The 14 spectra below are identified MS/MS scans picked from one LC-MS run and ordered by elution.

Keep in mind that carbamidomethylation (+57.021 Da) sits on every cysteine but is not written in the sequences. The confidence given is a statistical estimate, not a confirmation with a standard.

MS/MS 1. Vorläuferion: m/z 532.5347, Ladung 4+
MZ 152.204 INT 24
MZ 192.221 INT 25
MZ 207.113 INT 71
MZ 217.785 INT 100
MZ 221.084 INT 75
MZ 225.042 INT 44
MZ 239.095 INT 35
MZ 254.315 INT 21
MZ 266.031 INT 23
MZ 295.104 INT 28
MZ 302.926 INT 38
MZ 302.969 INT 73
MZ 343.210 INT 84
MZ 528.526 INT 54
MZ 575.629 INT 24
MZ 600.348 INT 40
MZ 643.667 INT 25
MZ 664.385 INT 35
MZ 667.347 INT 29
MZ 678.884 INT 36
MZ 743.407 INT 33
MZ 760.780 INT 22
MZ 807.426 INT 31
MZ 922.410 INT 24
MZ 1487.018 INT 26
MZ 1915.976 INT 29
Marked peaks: 343.210 (y3) | 600.348 (y5) | 678.884 (y12²⁺) | 743.407 (y13²⁺)
Top candidate: KAGEQQETASRELVKEPAR
Est. probability: 90%
Precursor error: +0.8 ppm; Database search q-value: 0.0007; Stretches of unproven order: K1-Q6, T8-V14, K15-E16, P17-R19

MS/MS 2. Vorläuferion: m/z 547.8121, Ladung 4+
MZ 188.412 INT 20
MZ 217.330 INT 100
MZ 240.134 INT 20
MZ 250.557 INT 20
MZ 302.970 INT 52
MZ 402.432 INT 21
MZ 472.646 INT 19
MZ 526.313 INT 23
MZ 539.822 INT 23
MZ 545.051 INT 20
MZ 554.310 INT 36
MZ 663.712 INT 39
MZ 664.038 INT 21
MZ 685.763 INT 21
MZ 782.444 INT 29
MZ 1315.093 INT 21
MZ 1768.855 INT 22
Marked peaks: 526.313 (y4) | 539.822 (y9²⁺) | 554.310 (y14³⁺) | 663.712 (y17³⁺) | 782.444 (y13²⁺)
Top candidate: AKKEAPPMEKPEVVKTHLR
Est. probability: 90%
Precursor error: -0.2 ppm; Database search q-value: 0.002; Stretches of unproven order: A1-K2, K3-A5, P7-K10, P11-K15, T16-R19

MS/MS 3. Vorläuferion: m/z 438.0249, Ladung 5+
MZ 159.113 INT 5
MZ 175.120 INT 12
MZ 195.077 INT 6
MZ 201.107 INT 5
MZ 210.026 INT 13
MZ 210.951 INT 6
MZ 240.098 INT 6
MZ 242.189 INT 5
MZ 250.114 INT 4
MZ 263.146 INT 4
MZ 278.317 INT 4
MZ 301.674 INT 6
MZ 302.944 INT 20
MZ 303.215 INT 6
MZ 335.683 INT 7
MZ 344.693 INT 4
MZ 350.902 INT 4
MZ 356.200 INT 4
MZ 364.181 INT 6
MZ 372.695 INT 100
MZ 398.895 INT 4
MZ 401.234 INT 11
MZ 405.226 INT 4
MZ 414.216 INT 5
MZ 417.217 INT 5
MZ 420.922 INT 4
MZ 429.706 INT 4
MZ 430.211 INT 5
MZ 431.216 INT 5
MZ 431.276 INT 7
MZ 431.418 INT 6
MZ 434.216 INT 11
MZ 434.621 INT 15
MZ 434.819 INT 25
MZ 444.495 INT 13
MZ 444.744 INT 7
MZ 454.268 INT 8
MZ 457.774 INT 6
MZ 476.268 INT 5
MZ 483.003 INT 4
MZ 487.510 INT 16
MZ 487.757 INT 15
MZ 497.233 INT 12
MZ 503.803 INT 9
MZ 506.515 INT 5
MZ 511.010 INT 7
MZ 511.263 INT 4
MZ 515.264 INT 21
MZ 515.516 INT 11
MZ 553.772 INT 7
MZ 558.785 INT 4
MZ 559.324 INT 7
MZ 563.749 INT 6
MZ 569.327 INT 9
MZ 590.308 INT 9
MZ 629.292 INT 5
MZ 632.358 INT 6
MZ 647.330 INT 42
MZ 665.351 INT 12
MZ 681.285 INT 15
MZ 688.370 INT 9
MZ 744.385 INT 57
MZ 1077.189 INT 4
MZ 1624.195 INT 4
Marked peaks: 175.120 (y1) | 240.098 (b2) | 303.215 (y2) | 335.683 (y5-H2O²⁺) | 344.693 (y5²⁺) | 401.234 (y6²⁺) | 430.211 (b8-H2O²⁺) | 431.276 (y3) | 434.621 (p-NH3⁵⁺) | 434.819 (p-NH3⁵⁺ 13C) | 457.774 (y7²⁺) | 559.324 (y4) | 563.749 (b10-NH3²⁺) | 688.370 (y5)
Top candidate: [-17.0265]-QQGDHSLKEHELLEQQKR
Est. probability: 90%
Precursor error: +0.2 ppm; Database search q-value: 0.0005; Stretches of unproven order: Q1-Q2, G3-E11

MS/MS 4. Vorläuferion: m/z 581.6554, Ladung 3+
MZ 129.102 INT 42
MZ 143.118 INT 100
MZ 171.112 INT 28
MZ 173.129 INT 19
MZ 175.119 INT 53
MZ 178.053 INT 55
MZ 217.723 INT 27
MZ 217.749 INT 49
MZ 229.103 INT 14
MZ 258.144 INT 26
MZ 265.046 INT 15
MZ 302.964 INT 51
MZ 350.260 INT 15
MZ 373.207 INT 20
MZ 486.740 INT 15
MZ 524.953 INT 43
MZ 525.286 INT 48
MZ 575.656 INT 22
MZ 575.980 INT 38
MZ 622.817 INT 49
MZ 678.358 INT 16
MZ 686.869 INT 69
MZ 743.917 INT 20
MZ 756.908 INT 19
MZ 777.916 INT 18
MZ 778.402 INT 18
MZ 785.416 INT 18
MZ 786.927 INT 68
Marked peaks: 143.118 (a2) | 171.112 (b2) | 175.119 (y1) | 258.144 (b3) | 373.207 (y5²⁺) | 524.953 (y12³⁺) | 525.286 (y12³⁺ 13C) | 575.656 (p-H2O³⁺) | 575.980 (p-NH3³⁺) | 622.817 (y9²⁺) | 678.358 (y10-NH3²⁺) | 686.869 (y10²⁺) | 777.916 (y12-H2O²⁺) | 786.927 (y12²⁺)
Top candidate: GISIKLQEEERERR
Est. probability: 90%
Precursor error: +0.5 ppm; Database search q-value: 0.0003; Stretches of unproven order: G1-I2, L6-E9, E10-R13

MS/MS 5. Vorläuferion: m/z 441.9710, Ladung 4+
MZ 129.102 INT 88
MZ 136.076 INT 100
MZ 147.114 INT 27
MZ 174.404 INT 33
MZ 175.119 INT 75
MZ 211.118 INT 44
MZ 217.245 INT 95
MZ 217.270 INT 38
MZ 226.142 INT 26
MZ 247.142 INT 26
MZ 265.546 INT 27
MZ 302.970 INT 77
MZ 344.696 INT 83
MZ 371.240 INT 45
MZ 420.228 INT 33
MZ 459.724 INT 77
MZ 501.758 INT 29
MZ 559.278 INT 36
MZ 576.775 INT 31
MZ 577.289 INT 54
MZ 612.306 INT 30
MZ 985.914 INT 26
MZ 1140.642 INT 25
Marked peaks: 136.076 (imm(Y)) | 175.119 (y1) | 420.228 (y6²⁺) | 501.758 (y7²⁺) | 559.278 (y8²⁺) | 577.289 (b5)
Top candidate: KLYGDADYLEERHR
Est. probability: 90%
Precursor error: -2.4 ppm; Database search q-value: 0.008; Stretches of unproven order: K1-D5, L9-H13

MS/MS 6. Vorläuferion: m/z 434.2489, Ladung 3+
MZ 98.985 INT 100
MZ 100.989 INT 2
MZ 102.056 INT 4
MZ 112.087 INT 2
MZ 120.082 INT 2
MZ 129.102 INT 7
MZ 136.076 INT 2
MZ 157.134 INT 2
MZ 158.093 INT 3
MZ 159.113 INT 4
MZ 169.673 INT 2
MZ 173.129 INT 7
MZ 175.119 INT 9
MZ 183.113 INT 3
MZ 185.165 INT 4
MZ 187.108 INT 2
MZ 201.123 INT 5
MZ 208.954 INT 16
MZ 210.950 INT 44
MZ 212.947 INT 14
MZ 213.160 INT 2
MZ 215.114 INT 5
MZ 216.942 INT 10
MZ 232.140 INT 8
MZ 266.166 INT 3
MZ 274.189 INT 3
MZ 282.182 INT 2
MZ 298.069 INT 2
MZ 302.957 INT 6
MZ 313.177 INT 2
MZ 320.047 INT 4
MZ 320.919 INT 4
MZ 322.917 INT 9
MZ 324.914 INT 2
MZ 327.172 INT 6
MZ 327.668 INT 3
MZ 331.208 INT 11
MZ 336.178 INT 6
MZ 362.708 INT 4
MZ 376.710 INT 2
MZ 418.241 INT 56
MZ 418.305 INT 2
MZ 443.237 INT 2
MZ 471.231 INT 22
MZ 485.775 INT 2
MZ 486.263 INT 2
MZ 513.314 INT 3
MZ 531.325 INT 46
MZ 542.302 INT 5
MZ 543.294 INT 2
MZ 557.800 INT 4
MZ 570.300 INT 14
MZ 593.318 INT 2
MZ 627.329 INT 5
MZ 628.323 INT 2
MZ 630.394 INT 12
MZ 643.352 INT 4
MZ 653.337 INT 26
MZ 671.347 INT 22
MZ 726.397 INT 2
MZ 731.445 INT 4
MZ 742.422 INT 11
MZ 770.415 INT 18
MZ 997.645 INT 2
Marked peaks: 102.056 (imm(E)) | 112.087 (imm(R-NH3)) | 158.093 (y1-NH3) | 159.113 (internal-SV-CO) | 173.129 (internal-VT-CO) | 175.119 (y1) | 183.113 (internal-VT-H2O) | 185.165 (internal-VL-CO) | 187.108 (internal-SV) | 201.123 (internal-VT) | 213.160 (internal-VL) | 215.114 (y2-NH3) | 232.140 (y2) | 266.166 (y5²⁺) | 327.172 (b6-H2O²⁺) | 327.668 (b6-NH3²⁺) | 331.208 (y3) | 336.178 (b6²⁺) | 376.710 (b7-H2O²⁺) | 418.241 (y4) | 443.237 (a4) | 471.231 (b4) | 485.775 (b9²⁺) | 513.314 (y5-H2O) | 531.325 (y5) | 542.302 (a5) | 570.300 (b5) | 630.394 (y6) | 643.352 (a6) | 653.337 (b6-H2O) | 671.347 (b6) | 731.445 (y7) | 742.422 (a7) | 770.415 (b7)
Top candidate: RQGEVTVLSVGR
Est. probability: 99%
Precursor error: -0.8 ppm; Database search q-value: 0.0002; Stretches of unproven order: R1-E4

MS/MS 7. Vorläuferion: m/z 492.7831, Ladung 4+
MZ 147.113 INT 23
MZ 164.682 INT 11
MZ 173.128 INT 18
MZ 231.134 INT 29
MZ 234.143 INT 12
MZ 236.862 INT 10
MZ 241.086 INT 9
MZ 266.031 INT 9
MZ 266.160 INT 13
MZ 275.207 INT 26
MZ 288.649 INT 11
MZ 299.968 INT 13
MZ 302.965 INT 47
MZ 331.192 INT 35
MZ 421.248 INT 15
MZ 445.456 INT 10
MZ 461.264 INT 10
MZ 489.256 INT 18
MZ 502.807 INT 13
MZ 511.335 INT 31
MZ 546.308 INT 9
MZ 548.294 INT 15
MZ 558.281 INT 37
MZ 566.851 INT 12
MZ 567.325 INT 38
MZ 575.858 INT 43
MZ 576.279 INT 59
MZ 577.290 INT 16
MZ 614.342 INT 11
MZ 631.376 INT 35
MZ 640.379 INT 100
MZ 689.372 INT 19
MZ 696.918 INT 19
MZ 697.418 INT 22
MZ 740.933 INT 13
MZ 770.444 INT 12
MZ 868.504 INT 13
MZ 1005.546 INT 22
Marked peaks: 147.113 (y1) | 266.160 (internal-HK) | 275.207 (y2) | 288.649 (b6²⁺) | 461.264 (a5) | 489.256 (b5) | 511.335 (y9²⁺) | 558.281 (b6-H2O) | 566.851 (y10-H2O²⁺) | 575.858 (y10²⁺) | 631.376 (y11-H2O²⁺) | 640.379 (y11²⁺) | 689.372 (b7) | 696.918 (y12²⁺) | 697.418 (y12²⁺ 13C)
Top candidate: AGRGFSLEELRVAGIHKK
Est. probability: 90%
Precursor error: -1.6 ppm; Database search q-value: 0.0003; Stretches of unproven order: A1-F5, L10-H16

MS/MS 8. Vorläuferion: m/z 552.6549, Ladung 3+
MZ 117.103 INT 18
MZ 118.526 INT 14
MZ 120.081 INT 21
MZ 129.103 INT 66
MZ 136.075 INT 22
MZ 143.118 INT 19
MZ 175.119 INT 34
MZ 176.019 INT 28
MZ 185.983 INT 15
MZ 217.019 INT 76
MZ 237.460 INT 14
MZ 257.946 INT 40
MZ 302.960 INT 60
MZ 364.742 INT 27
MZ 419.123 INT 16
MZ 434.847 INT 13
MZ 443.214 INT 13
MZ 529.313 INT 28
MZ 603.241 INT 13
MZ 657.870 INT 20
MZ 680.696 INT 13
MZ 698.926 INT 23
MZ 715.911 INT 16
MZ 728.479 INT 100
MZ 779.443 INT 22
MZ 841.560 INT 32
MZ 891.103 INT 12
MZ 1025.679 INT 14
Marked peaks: 175.119 (y1) | 364.742 (y6²⁺) | 419.123 (internal-CEE) | 443.214 (internal-EEIA) | 698.926 (y12²⁺) | 728.479 (y6) | 841.560 (y7) | 1025.679 (y9)
Top candidate: VCEEIAIIPSKKLR
Est. probability: 90%
Precursor error: -0.7 ppm; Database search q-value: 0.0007; Stretches of unproven order: V1-C2, E3-I5, A6-I7, P9-L13

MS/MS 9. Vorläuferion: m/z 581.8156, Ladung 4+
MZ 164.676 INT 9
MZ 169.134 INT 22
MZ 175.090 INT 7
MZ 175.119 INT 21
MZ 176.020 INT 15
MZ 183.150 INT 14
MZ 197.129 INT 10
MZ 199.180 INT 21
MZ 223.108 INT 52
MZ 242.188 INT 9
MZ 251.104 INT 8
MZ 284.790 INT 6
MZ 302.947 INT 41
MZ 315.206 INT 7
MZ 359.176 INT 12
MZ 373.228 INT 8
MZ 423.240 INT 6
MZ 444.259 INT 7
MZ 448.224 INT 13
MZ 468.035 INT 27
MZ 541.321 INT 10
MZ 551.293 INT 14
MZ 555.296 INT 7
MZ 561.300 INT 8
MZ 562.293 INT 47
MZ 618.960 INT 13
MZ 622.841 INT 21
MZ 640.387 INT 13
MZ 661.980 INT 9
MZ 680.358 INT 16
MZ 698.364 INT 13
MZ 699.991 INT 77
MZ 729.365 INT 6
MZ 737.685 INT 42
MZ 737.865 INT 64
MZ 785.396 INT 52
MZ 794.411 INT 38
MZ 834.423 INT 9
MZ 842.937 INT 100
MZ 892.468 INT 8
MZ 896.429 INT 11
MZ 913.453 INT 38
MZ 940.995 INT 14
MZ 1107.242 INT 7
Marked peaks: 169.134 (internal-PV-CO) | 175.119 (y1) | 197.129 (internal-PV) | 242.188 (b2) | 373.228 (b3) | 444.259 (b4) | 541.321 (b5) | 562.293 (y15³⁺) | 622.841 (y11²⁺) | 640.387 (b6) | 680.358 (y12²⁺) | 737.865 (y13²⁺) | 785.396 (y14-H2O²⁺) | 794.411 (y14²⁺) | 834.423 (y15-NH3²⁺) | 842.937 (y15²⁺) | 892.468 (y16²⁺) | 940.995 (y17²⁺)
Top candidate: LKMAPVPLDDSNRPASLTKDR
Est. probability: 99%
Precursor error: +0.6 ppm; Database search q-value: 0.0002; Stretches of unproven order: L1-K2, S11-D20

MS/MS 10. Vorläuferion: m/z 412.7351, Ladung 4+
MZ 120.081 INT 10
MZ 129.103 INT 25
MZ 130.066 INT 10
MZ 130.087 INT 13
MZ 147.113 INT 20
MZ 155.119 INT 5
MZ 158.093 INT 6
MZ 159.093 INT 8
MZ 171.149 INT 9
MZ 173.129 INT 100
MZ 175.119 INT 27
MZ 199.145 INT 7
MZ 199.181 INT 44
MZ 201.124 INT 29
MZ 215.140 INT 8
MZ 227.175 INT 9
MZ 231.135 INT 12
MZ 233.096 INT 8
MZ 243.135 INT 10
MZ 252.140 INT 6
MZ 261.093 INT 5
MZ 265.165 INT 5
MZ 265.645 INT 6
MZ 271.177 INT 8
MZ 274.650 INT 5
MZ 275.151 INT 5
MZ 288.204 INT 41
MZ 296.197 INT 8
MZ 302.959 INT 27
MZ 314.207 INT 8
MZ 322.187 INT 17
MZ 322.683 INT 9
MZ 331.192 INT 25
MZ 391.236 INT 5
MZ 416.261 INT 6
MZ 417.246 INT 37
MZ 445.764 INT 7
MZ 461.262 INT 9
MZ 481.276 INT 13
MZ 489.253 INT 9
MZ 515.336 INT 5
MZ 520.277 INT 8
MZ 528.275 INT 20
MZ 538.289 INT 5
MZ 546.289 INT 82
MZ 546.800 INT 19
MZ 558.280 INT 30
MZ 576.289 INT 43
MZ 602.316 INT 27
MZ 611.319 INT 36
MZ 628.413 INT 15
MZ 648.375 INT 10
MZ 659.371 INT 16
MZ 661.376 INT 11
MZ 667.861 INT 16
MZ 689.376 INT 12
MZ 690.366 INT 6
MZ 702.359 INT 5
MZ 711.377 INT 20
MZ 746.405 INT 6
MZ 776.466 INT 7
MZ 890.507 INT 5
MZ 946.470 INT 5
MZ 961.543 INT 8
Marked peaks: 129.103 (y1-H2O) | 130.087 (y1-NH3) | 147.113 (y1) | 199.181 (a2) | 227.175 (b2) | 296.197 (b3-H2O) | 314.207 (b3) | 391.236 (y3) | 445.764 (y7²⁺) | 481.276 (y8²⁺) | 520.277 (y4) | 538.289 (y9-NH3²⁺) | 546.800 (y9²⁺) | 602.316 (y10-H2O²⁺) | 611.319 (y10²⁺) | 648.375 (y5) | 667.861 (y11²⁺) | 702.359 (y12-H2O²⁺) | 711.377 (y12²⁺) | 776.466 (y6) | 890.507 (y7) | 961.543 (y8)
Top candidate: LLSLEMANKKEMLK
Est. probability: 99%
Precursor error: +0.8 ppm; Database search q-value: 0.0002; Stretches of unproven order: M12-L13
Looks chimeric with: AGRGFSLEELR/3 at m/z 412.22, with 175.119 (y1) | 288.204 (y2) | 417.246 (y3) | 489.253 (b5) | 546.289 (y4) | 576.289 (b6) | 659.371 (y5) | 689.376 (b7) | 746.405 (y6)

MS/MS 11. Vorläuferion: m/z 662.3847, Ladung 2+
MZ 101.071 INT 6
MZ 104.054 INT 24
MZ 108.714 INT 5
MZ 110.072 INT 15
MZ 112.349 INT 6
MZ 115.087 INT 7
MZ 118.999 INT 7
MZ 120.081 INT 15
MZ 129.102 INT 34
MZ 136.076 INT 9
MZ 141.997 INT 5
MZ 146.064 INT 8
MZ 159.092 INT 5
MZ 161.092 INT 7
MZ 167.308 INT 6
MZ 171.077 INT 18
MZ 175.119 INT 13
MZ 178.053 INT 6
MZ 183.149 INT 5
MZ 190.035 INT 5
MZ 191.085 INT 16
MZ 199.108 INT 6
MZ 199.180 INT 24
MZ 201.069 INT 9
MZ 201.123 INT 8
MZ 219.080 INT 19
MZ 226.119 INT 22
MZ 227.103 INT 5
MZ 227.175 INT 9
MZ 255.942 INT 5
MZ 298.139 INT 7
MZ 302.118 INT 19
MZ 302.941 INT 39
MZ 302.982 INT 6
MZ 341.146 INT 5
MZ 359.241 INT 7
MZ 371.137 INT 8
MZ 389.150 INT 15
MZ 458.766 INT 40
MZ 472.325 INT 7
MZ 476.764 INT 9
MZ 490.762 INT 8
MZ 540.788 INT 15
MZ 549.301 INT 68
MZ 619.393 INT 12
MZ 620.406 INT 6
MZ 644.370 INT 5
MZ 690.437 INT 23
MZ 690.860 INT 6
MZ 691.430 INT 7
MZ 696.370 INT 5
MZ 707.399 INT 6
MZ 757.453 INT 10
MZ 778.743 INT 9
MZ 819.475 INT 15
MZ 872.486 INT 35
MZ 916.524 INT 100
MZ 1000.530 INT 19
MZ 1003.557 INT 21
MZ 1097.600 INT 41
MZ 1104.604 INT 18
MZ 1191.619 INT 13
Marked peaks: 101.071 (imm(Q)) | 199.180 (a2) | 227.175 (b2) | 341.146 (internal-PQD) | 540.788 (y10-NH3²⁺) | 549.301 (y10²⁺) | 644.370 (y6) | 757.453 (y7) | 872.486 (y8) | 1000.530 (y9) | 1097.600 (y10)
Top candidate: ILPQDLERAGLV
Est. probability: 90%
Precursor error: -0.7 ppm; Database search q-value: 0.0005; Stretches of unproven order: E7-V12
Looks chimeric with: MSTSPEAFLALR/2 at m/z 661.85, with 175.119 (y1) | 219.080 (b2) | 359.241 (y3) | 472.325 (y4) | 619.393 (y5) | 819.475 (y7) | 916.524 (y8) | 1003.557 (y9) | 1104.604 (y10)

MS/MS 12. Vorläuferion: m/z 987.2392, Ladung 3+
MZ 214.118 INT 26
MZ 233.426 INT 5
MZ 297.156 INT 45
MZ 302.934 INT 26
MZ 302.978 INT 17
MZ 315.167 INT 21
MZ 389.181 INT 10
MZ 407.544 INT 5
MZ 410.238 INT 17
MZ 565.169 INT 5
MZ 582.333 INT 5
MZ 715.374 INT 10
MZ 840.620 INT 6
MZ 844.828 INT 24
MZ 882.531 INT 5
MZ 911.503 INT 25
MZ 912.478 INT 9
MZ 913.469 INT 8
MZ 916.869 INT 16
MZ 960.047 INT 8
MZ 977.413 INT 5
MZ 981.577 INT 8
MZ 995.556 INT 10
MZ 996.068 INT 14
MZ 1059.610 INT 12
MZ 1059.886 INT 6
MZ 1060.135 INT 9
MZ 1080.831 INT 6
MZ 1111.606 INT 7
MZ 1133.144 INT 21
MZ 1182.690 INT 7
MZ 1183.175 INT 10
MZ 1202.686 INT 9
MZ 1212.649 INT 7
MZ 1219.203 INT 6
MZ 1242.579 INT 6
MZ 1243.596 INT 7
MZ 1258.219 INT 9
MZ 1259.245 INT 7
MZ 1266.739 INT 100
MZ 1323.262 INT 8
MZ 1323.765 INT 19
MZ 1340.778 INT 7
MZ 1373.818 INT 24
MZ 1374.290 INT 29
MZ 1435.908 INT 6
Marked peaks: 214.118 (b2) | 297.156 (b3-H2O) | 315.167 (b3) | 410.238 (b4-H2O) | 960.047 (y16²⁺) | 981.577 (p-NH3³⁺) | 995.556 (y17²⁺) | 1059.610 (y18²⁺) | 1111.606 (y9-NH3) | 1133.144 (y19²⁺) | 1182.690 (y20²⁺) | 1258.219 (y22-NH3²⁺) | 1266.739 (y22²⁺) | 1323.262 (y23²⁺) | 1323.765 (y11-NH3) | 1340.778 (y11) | 1373.818 (y24²⁺)
Top candidate: NVTLPAVFKAPIRPDIVNFVHTNLRK
Est. probability: 90%
Precursor error: +1.3 ppm; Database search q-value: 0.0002; Stretches of unproven order: N1-V2, P5-A6, P11-D15, I16-K26

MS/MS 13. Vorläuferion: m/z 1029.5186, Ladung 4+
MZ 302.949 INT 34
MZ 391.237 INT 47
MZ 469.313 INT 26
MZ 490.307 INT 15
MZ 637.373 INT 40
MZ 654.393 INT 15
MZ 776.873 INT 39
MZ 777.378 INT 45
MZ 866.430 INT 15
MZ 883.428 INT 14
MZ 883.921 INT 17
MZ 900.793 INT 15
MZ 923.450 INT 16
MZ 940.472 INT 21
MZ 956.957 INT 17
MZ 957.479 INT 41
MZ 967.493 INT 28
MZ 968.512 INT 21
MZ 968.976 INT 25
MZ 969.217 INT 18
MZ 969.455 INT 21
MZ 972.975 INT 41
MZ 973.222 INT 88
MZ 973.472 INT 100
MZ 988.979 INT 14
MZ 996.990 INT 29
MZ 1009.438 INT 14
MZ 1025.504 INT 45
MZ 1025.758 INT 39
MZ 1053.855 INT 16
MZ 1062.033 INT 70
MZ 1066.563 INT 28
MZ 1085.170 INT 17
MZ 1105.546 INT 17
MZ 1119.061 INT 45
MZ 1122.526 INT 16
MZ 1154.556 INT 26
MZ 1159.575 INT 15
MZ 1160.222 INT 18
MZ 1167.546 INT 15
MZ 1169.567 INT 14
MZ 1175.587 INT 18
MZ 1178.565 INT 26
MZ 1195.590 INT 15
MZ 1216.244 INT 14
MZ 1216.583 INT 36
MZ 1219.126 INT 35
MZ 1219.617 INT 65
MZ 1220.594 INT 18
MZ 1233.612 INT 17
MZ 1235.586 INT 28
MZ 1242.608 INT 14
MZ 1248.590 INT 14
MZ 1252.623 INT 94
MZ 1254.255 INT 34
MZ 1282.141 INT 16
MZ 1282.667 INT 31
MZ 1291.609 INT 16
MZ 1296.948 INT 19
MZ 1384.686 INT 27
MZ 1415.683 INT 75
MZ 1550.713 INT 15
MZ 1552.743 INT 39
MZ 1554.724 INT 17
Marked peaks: 391.237 (y3) | 469.313 (b4) | 490.307 (y4) | 637.373 (y5) | 654.393 (b6) | 776.873 (y13²⁺) | 777.378 (y13²⁺ 13C) | 866.430 (y7) | 883.428 (b16²⁺) | 900.793 (b25³⁺) | 940.472 (b9-NH3) | 956.957 (y17²⁺) | 967.493 (y8) | 972.975 (y35⁴⁺) | 973.222 (y35⁴⁺ 13C) | 973.472 (y35⁴⁺ 13C2) | 996.990 (b18²⁺) | 1062.033 (y19²⁺) | 1066.563 (y9) | 1119.061 (y20²⁺) | 1154.556 (y31³⁺) | 1160.222 (b32³⁺) | 1175.587 (y21²⁺) | 1178.565 (y10-NH3) | 1195.590 (y10) | 1216.244 (y33³⁺) | 1216.583 (y33³⁺ 13C) | 1219.126 (y22²⁺) | 1219.617 (y22²⁺ 13C) | 1235.586 (b11) | 1252.623 (y11) | 1254.255 (y34³⁺) | 1282.141 (b24²⁺) | 1296.948 (y35³⁺) | 1415.683 (y12) | 1550.713 (b14) | 1552.743 (y13)
Top candidate: LIKNNASTDYDLSDKSINPLGGFVHYGEVTNDFVMLK
Est. probability: 99%
Precursor error: +2.3 ppm; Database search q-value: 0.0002; Stretches of unproven order: N5-A6, S7-D11, L12-D14, P19-L20, G21-V24, N31-D32, M35-K37

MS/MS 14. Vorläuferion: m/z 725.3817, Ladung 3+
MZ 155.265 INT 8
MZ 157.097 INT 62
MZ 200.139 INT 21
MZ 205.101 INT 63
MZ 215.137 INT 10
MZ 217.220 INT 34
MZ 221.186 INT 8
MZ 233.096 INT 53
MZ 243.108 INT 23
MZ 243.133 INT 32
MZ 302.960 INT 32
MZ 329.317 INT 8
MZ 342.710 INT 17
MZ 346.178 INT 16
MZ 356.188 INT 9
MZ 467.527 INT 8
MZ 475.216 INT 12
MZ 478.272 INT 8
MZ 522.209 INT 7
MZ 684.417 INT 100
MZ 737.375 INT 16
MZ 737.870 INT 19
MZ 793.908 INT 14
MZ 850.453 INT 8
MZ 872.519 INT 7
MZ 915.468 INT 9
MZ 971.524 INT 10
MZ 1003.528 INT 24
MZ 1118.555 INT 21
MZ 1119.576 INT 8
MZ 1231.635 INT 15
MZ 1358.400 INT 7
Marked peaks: 205.101 (a2) | 215.137 (internal-LE-CO) | 233.096 (b2) | 243.108 (internal-NQ) | 243.133 (internal-LE) | 342.710 (y6²⁺) | 346.178 (b3) | 475.216 (b4) | 684.417 (y6) | 737.375 (y13²⁺) | 737.870 (y13²⁺ 13C) | 793.908 (y14²⁺) | 850.453 (y15²⁺) | 971.524 (y17²⁺) | 1003.528 (y9) | 1118.555 (y10) | 1231.635 (y11)
Top candidate: TMLELINQLDGFDPRGNIK
Est. probability: 99%
Precursor error: +1.4 ppm; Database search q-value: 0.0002; Stretches of unproven order: T1-M2, N7-Q8, G11-D13, P14-K19

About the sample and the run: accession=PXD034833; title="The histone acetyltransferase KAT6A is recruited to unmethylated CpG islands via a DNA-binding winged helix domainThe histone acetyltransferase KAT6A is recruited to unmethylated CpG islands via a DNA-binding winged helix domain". Sample species: Homo sapiens. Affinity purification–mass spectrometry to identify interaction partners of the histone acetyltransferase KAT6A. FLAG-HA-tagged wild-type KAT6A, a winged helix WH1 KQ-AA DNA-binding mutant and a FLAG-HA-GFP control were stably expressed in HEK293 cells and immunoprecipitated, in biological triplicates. Digested with trypsin. Spectra from Q Exactive HF, fragmentation method HCD.